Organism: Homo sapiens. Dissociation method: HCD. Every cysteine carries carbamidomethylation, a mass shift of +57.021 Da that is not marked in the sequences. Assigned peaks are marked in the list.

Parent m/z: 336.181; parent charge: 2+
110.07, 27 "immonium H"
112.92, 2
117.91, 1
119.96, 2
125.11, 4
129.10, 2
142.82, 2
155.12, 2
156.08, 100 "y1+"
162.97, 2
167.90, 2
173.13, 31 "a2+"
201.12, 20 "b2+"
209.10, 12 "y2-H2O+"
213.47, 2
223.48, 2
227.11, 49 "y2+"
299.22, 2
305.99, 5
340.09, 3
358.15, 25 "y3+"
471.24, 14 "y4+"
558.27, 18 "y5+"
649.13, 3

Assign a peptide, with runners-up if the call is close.
LSIMAH (prob. 85%) or LSLMAH (prob. 15%)
Leucine and isoleucine cannot be told apart here.

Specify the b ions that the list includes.
b2.

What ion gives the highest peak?
The peak at m/z 156.08 comes from y1+, that is, the last residue (H), charge 1+.

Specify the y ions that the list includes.
y1, y2, y3, y4 and y5.